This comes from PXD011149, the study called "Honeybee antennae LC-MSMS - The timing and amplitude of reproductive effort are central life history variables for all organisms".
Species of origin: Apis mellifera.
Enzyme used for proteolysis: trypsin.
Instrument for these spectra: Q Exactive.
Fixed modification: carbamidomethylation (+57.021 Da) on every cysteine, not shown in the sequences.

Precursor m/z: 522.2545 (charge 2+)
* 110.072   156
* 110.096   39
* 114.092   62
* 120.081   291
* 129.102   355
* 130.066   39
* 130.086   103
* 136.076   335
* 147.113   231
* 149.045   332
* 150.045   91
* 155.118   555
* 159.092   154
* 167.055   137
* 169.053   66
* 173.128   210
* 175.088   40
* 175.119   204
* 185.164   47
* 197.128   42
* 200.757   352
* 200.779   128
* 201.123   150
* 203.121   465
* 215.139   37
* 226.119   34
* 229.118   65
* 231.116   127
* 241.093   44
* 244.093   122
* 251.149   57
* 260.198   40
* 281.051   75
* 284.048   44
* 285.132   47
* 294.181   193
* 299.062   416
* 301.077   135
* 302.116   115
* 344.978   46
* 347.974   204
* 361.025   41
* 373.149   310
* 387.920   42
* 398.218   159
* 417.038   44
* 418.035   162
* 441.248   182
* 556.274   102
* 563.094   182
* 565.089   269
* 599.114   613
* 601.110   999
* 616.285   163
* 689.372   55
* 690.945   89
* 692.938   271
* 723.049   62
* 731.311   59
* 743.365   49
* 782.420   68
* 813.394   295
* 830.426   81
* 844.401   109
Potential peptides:
1. VMAWDFFK, 99%
Chemical formula: C52H70N10O11S
Theoretical neutral mass: 1042.4946 Da
Bonds covered: 5 of 7
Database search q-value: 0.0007
Protein match: Aminopeptidase (410769, A0A7M7R8B2)
Order not shown by the fragments: V1-M2, A3-W4
Annotation: 120.08 is immonium F | 129.10 is y1-H2O | 130.09 is y1-NH3 | 147.11 is y1 | 159.09 is immonium W | 203.12 is a2 | 231.12 is b2 | 294.18 is y2 | 441.25 is y3 | 556.27 is y4 | 813.39 is y6